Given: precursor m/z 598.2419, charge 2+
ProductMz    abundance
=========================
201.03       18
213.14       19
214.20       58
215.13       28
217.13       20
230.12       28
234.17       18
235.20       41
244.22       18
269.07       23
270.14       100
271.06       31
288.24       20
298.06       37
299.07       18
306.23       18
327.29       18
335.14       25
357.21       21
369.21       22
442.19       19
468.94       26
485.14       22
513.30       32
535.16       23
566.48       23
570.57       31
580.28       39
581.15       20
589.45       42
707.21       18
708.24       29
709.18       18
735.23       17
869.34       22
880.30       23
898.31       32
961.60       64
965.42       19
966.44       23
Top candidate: SM[Oxidation]AYEEYMR - probable
Mods: oxidation on M2 | Molecular formula: C50H74N12O18S2 | Precursor error: +0.6 ppm | Share of listed intensity explained: 21% | Bonds covered: 1 of 8 | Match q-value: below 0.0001 | Source protein: Bacilliredoxin BrxA (brxA, P54170) | Measured neutral mass: 1194.469 Da
Ion assignments: y7 = 961.60; b2 = 235.20; b2-H2O = 217.13; y2-H2O or b3-H2O = 288.24; y2 or b3 = 306.23; b4 or y3 = 468.94; p-H2O(2+) = 589.45

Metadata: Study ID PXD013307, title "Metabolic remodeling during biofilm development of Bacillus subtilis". The sample is from Bacillus subtilis subsp. subtilis NCIB 3610 = ATCC 6051 = DSM 10. Experimental condition: strain: NCIB 3610; material: pellicle biofilm cells; time: 28 h. The protease here was trypsin. Fragmentation | HCD. Expect fragment mass errors of up to 0.5 m/z.